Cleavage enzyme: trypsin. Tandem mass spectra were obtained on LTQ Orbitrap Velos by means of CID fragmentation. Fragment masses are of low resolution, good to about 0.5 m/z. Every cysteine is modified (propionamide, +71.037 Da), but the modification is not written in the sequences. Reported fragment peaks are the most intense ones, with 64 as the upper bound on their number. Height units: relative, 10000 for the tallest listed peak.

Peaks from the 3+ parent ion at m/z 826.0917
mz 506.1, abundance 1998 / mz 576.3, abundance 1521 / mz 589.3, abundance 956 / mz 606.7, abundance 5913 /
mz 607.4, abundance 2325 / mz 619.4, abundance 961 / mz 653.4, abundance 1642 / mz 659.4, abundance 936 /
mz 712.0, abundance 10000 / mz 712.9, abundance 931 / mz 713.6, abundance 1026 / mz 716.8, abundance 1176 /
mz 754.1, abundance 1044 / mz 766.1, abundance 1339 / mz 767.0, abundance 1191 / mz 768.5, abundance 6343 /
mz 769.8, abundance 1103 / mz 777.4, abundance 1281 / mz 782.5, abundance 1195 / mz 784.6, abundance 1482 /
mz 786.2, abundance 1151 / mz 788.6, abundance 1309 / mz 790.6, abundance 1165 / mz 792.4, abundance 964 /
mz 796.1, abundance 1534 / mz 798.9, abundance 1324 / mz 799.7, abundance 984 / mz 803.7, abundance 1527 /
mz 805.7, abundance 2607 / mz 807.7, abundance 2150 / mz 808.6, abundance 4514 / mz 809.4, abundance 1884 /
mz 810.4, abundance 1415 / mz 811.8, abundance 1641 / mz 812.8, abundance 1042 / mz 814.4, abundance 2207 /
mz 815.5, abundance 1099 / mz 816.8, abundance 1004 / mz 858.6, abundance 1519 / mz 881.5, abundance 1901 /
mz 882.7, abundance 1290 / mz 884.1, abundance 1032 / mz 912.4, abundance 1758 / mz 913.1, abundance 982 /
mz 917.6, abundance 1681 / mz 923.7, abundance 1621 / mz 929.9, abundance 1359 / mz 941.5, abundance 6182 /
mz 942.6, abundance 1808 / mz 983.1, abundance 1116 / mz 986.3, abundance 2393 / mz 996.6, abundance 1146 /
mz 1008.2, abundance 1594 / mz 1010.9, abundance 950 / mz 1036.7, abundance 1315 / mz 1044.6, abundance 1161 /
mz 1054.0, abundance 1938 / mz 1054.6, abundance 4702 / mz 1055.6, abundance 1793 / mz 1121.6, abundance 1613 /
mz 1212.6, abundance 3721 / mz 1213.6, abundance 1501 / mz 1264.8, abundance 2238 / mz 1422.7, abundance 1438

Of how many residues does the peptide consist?
Number of residues: 21.

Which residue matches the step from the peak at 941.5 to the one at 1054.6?
The peaks are 113.1 apart, matching leucine or isoleucine (L/I) with residue mass 113.1.

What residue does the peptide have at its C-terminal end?
Residue: lysine (K).

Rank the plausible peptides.
ELIEDLDILPLPAYDLFPM[Oxidation]DK
P(correct): 99%

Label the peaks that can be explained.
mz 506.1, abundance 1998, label ? / mz 576.3, abundance 1521, label b10++ / mz 589.3, abundance 956, label ? / mz 606.7, abundance 5913, label y10++ /
mz 607.4, abundance 2325, label ? / mz 619.4, abundance 961, label ? / mz 653.4, abundance 1642, label y5 / mz 659.4, abundance 936, label ? /
mz 712.0, abundance 10000, label y12++ / mz 712.9, abundance 931, label ? / mz 713.6, abundance 1026, label ? / mz 716.8, abundance 1176, label ? /
mz 754.1, abundance 1044, label ? / mz 766.1, abundance 1339, label ? / mz 767.0, abundance 1191, label ? / mz 768.5, abundance 6343, label y13++ /
mz 769.8, abundance 1103, label ? / mz 777.4, abundance 1281, label ? / mz 782.5, abundance 1195, label ? / mz 784.6, abundance 1482, label ? /
mz 786.2, abundance 1151, label ? / mz 788.6, abundance 1309, label ? / mz 790.6, abundance 1165, label ? / mz 792.4, abundance 964, label ? /
mz 796.1, abundance 1534, label ? / mz 798.9, abundance 1324, label ? / mz 799.7, abundance 984, label ? / mz 803.7, abundance 1527, label ? /
mz 805.7, abundance 2607, label ? / mz 807.7, abundance 2150, label ? / mz 808.6, abundance 4514, label ? / mz 809.4, abundance 1884, label ? /
mz 810.4, abundance 1415, label ? / mz 811.8, abundance 1641, label ? / mz 812.8, abundance 1042, label ? / mz 814.4, abundance 2207, label ? /
mz 815.5, abundance 1099, label ? / mz 816.8, abundance 1004, label ? / mz 858.6, abundance 1519, label ? / mz 881.5, abundance 1901, label y7 /
mz 882.7, abundance 1290, label ? / mz 884.1, abundance 1032, label ? / mz 912.4, abundance 1758, label ? / mz 913.1, abundance 982, label ? /
mz 917.6, abundance 1681, label ? / mz 923.7, abundance 1621, label ? / mz 929.9, abundance 1359, label ? / mz 941.5, abundance 6182, label b8 /
mz 942.6, abundance 1808, label b8 isotope / mz 983.1, abundance 1116, label ? / mz 986.3, abundance 2393, label b17++ / mz 996.6, abundance 1146, label y17++ /
mz 1008.2, abundance 1594, label ? / mz 1010.9, abundance 950, label ? / mz 1036.7, abundance 1315, label ? / mz 1044.6, abundance 1161, label y8 /
mz 1054.0, abundance 1938, label ? / mz 1054.6, abundance 4702, label b9 / mz 1055.6, abundance 1793, label b9 isotope / mz 1121.6, abundance 1613, label ? /
mz 1212.6, abundance 3721, label y10 / mz 1213.6, abundance 1501, label y10 isotope / mz 1264.8, abundance 2238, label b11 / mz 1422.7, abundance 1438, label y12

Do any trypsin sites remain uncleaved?
No, none.

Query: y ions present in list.
y5, y7, y8, y10, y12, y13 and y17.

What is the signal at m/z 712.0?
The peak at m/z 712.0 belongs to y12++, i.e. the last 12 residues (PLPAYDLFPMDK), charge 2+.